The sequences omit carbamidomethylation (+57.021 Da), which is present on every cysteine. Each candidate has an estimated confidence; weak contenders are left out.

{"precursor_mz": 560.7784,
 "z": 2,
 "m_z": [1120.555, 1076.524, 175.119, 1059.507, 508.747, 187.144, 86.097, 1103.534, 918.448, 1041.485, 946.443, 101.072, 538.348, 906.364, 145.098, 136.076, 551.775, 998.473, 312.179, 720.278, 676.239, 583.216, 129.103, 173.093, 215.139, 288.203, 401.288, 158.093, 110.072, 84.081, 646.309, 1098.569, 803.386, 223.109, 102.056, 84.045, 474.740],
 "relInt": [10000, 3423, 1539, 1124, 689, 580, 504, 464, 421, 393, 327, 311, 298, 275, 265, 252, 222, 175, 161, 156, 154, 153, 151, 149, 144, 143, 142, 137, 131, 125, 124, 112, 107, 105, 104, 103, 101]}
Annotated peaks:
1120.555 precursor
175.119 y1
86.097 immonium L/I
918.448 a8
946.443 b8
101.072 immonium Q
538.348 y4
145.098 a2
551.775 precursor-H2O++
720.278 b6
583.216 b5
173.093 b2
288.203 y2
401.288 y3
158.093 y1-NH3
110.072 immonium H
803.386 y6-NH3
84.045 immonium Q-NH3
474.740 y7++
Likeliest peptide: TAQMEHILR and a sodium ion in place of a proton (+21.982 Da), position not fixed by the fragments (90%)
Organism: Sordaria macrospora
Neutral mass: 1119.542 Da

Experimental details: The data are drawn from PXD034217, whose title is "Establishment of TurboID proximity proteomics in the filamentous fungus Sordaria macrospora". Material from Sordaria macrospora was analysed. Recorded for this sample: material: mycelium; medium: Sordaria Westergaard's medium with 50 nM biotin and 40 mg/L arginine; time: 4 days growth; treatment: biotin boost 10 µM, 30 min; extract: biotin affinity purification (Strep-Tactin). Proteins were digested with trypsin. Spectrometer: Q Exactive HF. Multiply charged fragments may be listed at their singly charged m/z, since the data were charge-deconvoluted.